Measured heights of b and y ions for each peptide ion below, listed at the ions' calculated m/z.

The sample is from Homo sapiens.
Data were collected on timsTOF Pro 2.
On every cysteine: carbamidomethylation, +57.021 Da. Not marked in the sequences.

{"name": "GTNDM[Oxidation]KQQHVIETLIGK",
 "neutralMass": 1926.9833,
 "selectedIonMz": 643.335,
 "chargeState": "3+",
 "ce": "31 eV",
 "mass": [317.218, 505.306, 528.730, 531.350, 578.264, 660.393, 663.277, 699.328, 749.851, 770.929, 773.477, 806.393, 872.545, 891.446, 919.394, 1056.453, 1265.721],
 "RelativeIntensity": [4.4, 57.8, 16.4, 9.8, 100.0, 47.6, 60.4, 48.4, 65.8, 57.8, 11.6, 51.6, 30.2, 25.8, 31.1, 53.8, 36.0],
 "annotation": ["y3", "y9^2", "b9^2", "y5", "b10^2", "y6", "b6", "b12^2", "b13^2", "y13^2", "y7", "b14^2", "y8", "b16^2", "b8", "b9", "y11"]}

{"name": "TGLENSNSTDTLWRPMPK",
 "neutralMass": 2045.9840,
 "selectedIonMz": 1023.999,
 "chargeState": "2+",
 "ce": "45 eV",
 "mass": [272.160, 472.259, 628.360, 803.353, 1019.428, 1028.571, 1143.598, 1575.740, 1646.796],
 "RelativeIntensity": [64.2, 39.0, 48.7, 38.5, 34.8, 100.0, 95.2, 58.3, 34.2],
 "annotation": ["b3", "y4", "y5", "b8", "b10", "y8", "y9", "b14", "y14"]}

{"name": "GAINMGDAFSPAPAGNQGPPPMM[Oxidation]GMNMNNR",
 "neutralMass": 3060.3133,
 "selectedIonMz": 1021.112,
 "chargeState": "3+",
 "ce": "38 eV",
 "mass": [289.162, 356.193, 487.233, 534.245, 544.255, 648.288, 654.769, 659.282, 703.296, 730.319, 731.807, 779.329, 836.350, 877.387, 881.368, 964.419, 965.413, 983.386, 1049.458, 1061.472, 1092.974, 1114.426, 1132.509, 1166.508, 1202.027, 1211.479, 1300.599, 1308.532, 1462.606, 1471.663],
 "RelativeIntensity": [66.6, 38.9, 58.3, 31.1, 44.4, 100.0, 35.4, 56.1, 59.9, 44.0, 66.6, 40.1, 35.4, 59.1, 43.2, 51.4, 82.9, 37.7, 79.0, 43.6, 94.9, 41.2, 53.3, 71.2, 49.8, 16.0, 8.9, 33.1, 33.5, 14.4],
 "annotation": ["y2", "b4", "b5", "y4", "b6", "y5", "y11^2", "b7", "y12^2", "b8", "y13^2", "y6", "y7", "b9", "y16^2", "b10", "y18^2", "y8", "y20^2", "b11", "y21^2", "y9", "b12", "y22^2", "y23^2", "y10", "b14", "y11", "y13", "b16"]}

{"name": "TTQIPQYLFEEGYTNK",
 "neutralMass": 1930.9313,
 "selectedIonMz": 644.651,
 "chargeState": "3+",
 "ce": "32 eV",
 "mass": [331.161, 444.245, 525.267, 550.767, 582.288, 669.357, 711.331, 801.396, 832.420, 840.373, 945.504, 987.442, 1100.526],
 "RelativeIntensity": [94.8, 53.1, 51.6, 92.8, 42.3, 100.0, 37.1, 74.8, 71.6, 43.8, 60.8, 64.9, 29.9],
 "annotation": ["b3", "b4", "y4", "y9^2", "y5", "b6", "y6", "y13^2", "b7", "y7", "b8", "y8", "y9"]}

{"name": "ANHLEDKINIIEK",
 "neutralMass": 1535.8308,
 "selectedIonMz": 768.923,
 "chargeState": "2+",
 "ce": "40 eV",
 "mass": [276.155, 323.146, 389.239, 436.230, 502.324, 565.273, 616.366, 680.300, 729.451, 921.479, 972.572, 1035.522, 1101.615, 1148.606, 1214.699],
 "RelativeIntensity": [67.0, 32.6, 70.2, 100.0, 34.9, 47.2, 48.6, 64.7, 81.2, 57.8, 36.7, 41.3, 28.4, 45.9, 31.6],
 "annotation": ["y2", "b3", "y3", "b4", "y4", "b5", "y5", "b6", "y6", "b8", "y8", "b9", "y9", "b10", "y10"]}

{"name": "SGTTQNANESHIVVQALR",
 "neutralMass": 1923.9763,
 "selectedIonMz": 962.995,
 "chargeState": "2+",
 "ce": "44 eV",
 "mass": [288.203, 487.299, 586.367, 660.295, 685.436, 774.338, 798.520, 1022.611, 1127.471, 1151.653, 1265.696, 1336.733, 1339.624],
 "RelativeIntensity": [100.0, 69.0, 58.2, 64.1, 56.0, 60.9, 41.3, 48.4, 45.7, 42.4, 29.9, 51.1, 24.5],
 "annotation": ["y2", "y4", "y5", "b7", "y6", "b8", "y7", "y9", "b11", "y10", "y11", "y12", "b13"]}

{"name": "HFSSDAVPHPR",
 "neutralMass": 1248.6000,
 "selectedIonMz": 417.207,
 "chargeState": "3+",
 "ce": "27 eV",
 "mass": [272.172, 409.231, 483.244, 506.283, 645.263, 676.389, 791.416, 878.448],
 "RelativeIntensity": [56.6, 100.0, 73.9, 34.5, 48.8, 43.4, 31.0, 52.2],
 "annotation": ["y2", "y3", "y9^2", "y4", "b6", "y6", "y7", "y8"]}

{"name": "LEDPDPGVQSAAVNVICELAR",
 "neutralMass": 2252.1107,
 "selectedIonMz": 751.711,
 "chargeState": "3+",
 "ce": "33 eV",
 "mass": [359.240, 570.241, 608.329, 648.313, 667.293, 761.397, 765.409, 823.383, 860.466, 951.442, 974.509, 1109.511, 1144.614, 1180.548, 1279.616, 1302.683],
 "RelativeIntensity": [79.9, 38.0, 61.4, 97.7, 40.8, 36.3, 100.0, 60.9, 41.3, 57.0, 53.6, 32.4, 55.3, 59.8, 41.3, 45.8],
 "annotation": ["y3", "b5", "y11^2", "y5", "b6", "y6", "y14^2", "b8", "y7", "b9", "y8", "b11", "y10", "b12", "b13", "y12"]}

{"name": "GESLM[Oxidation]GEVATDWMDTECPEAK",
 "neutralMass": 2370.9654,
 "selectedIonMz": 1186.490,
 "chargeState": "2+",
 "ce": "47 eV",
 "mass": [444.245, 604.276, 720.287, 819.355, 834.366, 890.392, 949.393, 991.440, 1080.434, 1106.467, 1266.513, 1292.546, 1553.625],
 "RelativeIntensity": [46.7, 52.7, 100.0, 52.7, 73.9, 62.0, 44.6, 23.4, 34.2, 40.8, 11.4, 22.8, 23.4],
 "annotation": ["y4", "y5", "b7", "b8", "y7", "b9", "y8", "b10", "y9", "b11", "y10", "b12", "y13"]}

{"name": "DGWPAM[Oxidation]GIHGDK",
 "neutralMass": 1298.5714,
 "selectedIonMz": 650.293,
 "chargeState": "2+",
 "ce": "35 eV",
 "mass": [319.161, 359.135, 456.220, 569.304, 626.326, 773.361, 844.366, 844.398, 941.451, 981.425],
 "RelativeIntensity": [79.6, 100.0, 43.6, 34.6, 71.6, 58.8, 41.2, 83.9, 94.8, 27.5],
 "annotation": ["y3", "b3", "y4", "y5", "y6", "y7", "b8", "y8", "y9", "b9"]}

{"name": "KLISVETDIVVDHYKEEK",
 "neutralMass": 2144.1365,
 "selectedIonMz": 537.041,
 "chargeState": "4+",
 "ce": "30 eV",
 "mass": [242.186, 524.259, 533.293, 573.793, 687.849, 802.894, 833.415, 886.488, 948.442],
 "RelativeIntensity": [79.6, 19.4, 10.7, 79.6, 100.0, 78.1, 55.6, 36.7, 61.2],
 "annotation": ["b2", "y8^2", "y4", "y9^2", "y11^2", "y13^2", "y6", "b8", "y7"]}

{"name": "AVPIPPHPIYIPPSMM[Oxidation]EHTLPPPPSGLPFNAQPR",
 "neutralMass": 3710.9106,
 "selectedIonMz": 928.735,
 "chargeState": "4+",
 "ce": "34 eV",
 "mass": [415.219, 640.841, 732.379, 737.894, 829.432, 942.516, 999.537, 1012.510, 1086.569, 1119.576, 1168.103, 1183.622, 1216.629, 1280.675, 1385.708, 1442.250],
 "RelativeIntensity": [77.9, 100.0, 50.8, 67.7, 36.9, 37.4, 38.5, 74.4, 52.3, 61.5, 58.4, 64.6, 34.4, 25.1, 55.4, 54.3],
 "annotation": ["y7^2", "y12^2", "y6", "y14^2", "y7", "y8", "y9", "b18^2", "y10", "b20^2", "b21^2", "y11", "b22^2", "y12", "b26^2", "b27^2"]}

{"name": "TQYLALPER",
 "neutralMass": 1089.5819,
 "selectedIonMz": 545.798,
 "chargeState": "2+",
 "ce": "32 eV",
 "mass": [393.177, 401.214, 506.261, 514.298, 585.336, 698.420, 861.483],
 "RelativeIntensity": [89.1, 42.5, 31.2, 72.2, 36.8, 100.0, 75.9],
 "annotation": ["b3", "y3", "b4", "y4", "y5", "y6", "y7"]}